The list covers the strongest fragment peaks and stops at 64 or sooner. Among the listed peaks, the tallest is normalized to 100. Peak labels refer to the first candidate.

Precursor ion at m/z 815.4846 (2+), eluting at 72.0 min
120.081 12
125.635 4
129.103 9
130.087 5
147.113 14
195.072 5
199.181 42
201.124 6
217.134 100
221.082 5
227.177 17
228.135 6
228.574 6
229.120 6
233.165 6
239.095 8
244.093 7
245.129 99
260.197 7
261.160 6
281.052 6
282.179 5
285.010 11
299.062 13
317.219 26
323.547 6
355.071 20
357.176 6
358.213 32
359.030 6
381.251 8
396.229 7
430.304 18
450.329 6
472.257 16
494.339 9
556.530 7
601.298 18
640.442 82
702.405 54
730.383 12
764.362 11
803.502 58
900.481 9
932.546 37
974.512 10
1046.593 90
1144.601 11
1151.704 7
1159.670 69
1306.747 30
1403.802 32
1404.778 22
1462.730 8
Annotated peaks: 147.113 is y1 +K; 260.197 is y2 +I; 317.219 is y3 +G; 430.304 is y4 +L; 640.442 is y6 +PL; 803.502 is y7 +Y; 932.546 is y8 +E; 1046.593 is y9 +N; 1159.670 is y10 +L; 1306.747 is y11 +F; 1403.802 is y12 +P; 702.405 is y12++; 227.177 is b2 +LI; 129.103 is y1-H2O; 130.087 is y1-NH3; 199.181 is a2; 217.134 is internal-PF-CO; 228.135 is internal-LN; 233.165 is internal-FL-CO; 244.093 is internal-NE; 245.129 is internal-PF; 261.160 is internal-FL; 357.176 is internal-LNE; 358.213 is internal-IPF; 381.251 is internal-PLLG; 472.257 is internal-PFLN; 494.339 is internal-PLLGI; 601.298 is internal-PFLNE; 764.362 is internal-PFLNEY; 120.081 is immonium F
Top hit: LIPFLNEYPLLGIK
Probability: 99%
Also possible: -
Mods: none
Chemical formula: C81H128N16O19
Calculated monoisotopic mass: 1628.9542 Da
Mass error: +0.3 ppm
Intensity explained: 82%
Bonds covered: 11 of 13
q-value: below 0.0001
Precursor neutral mass: 1628.955 Da

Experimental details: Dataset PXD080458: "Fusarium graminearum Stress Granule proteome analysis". This sample is of Fusarium graminearum origin. Conditions of this sample: extract: stress granule-enriched fraction. The protease used was trypsin. Data acquired on Q Exactive.